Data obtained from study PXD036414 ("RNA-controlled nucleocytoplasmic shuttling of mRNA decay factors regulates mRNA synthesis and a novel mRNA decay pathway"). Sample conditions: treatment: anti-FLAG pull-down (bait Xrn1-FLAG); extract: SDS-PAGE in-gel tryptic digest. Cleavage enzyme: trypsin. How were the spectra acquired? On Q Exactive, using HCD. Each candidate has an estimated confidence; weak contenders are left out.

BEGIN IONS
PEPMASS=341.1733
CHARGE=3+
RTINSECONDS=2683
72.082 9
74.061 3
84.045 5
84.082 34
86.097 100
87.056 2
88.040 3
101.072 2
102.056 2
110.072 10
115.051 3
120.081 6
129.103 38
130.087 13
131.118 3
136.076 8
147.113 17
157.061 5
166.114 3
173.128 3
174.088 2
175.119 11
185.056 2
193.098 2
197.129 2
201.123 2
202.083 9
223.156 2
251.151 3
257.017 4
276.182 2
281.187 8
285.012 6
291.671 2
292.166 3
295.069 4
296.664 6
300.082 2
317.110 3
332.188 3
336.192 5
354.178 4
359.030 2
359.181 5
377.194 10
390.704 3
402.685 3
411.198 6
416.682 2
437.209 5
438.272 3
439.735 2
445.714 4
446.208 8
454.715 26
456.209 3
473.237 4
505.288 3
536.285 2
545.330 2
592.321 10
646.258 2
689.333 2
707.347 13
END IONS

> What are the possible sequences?
ISNDSKW[Oxidation]R (90%)

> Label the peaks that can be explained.
- y1, 175.119
- y2, 377.194
- y3, 505.288
- y4, 592.321
- y4++, 296.664
- y5, 707.347
- y5++, 354.178
- y6++, 411.198
- y7++, 454.715
- b2, 201.123
- y2-H2O, 359.181
- y5-H2O, 689.333
- y6-NH3++, 402.685
- y7-H2O++, 445.714
- a2, 173.128
- SN-CO internal, 174.088
- SN internal, 202.083
- SND internal, 317.110
- imm(K-NH3), 84.082
- imm(L/I), 86.097
- imm(N), 87.056
- imm(D), 88.040

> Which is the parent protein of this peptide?
5'-3' exoribonuclease 1 (XRN1, P22147), residues 155 to 162.

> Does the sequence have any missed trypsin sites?
The chain stayed uncut after K6, which makes 1.

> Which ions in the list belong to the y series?
y1, y2, y3, y4, y5, y6 and y7.

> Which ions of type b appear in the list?
b2.